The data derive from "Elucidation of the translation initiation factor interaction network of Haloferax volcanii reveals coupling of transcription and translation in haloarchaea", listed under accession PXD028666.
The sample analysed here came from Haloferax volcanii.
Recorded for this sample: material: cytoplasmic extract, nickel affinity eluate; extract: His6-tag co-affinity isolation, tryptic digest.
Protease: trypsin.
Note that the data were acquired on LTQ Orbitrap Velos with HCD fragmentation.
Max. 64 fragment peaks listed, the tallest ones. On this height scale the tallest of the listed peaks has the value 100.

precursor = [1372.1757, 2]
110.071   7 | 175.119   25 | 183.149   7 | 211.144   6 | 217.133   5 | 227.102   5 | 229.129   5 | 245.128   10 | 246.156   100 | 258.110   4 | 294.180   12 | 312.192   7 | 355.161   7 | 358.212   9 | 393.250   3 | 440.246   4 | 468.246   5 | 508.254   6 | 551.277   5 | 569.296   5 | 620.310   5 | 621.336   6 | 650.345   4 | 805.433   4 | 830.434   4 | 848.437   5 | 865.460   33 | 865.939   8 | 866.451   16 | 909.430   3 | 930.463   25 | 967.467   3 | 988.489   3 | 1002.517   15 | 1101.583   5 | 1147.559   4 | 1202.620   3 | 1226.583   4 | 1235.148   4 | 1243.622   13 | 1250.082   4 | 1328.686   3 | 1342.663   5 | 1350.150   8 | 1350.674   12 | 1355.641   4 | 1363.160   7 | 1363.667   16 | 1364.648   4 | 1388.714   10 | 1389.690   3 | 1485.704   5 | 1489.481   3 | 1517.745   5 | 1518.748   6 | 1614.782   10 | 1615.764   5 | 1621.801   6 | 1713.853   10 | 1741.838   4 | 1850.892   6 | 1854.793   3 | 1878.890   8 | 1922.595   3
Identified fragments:
mz,ion
175.119,y1 +R
246.156,y2 +A
508.254,y4 +FD
621.336,y5 +L
865.460,y7 +PF
1002.517,y8 +H
1101.583,y9 +V
1202.620,y10 +T
1388.714,y11 +W
1517.745,y12 +E
865.939,y14++ +GR
930.463,y15++ +E
1243.622,y21++
258.110,b3 +AGE
355.161,b4 +P
468.246,b5 +L
569.296,b6 +T
1226.583,b12
1355.641,b13 +E
1741.838,b16 +WTV
1878.890,b17 +H
988.489,b18++ +P
229.129,y2-NH3
848.437,y7-NH3
1713.853,y14-NH3
551.277,b6-H2O
650.345,b7-H2O
1850.892,a17
1363.160,prec-H2O++
1363.667,prec-NH3++
183.149,internal PL-CO
211.144,internal PL
217.133,internal PF-CO
227.102,internal EP
245.128,internal PF
294.180,internal PLT-H2O
312.192,internal PLT
358.212,internal PFL
620.310,internal PFLFD
110.071,immonium H
1518.748,y12 isotope
Interpretation: AGEPLTVTDEGREWTVHPFLFDAR, 0.99
Formula: C124H183N33O38
Calculated monoisotopic mass: 2742.3402 Da
Share of listed intensity explained: 79%
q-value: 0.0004
Neutral mass: 2742.337 Da
Stretches of unproven order: A1-E3, V7-D9, G11-R12, F21-D22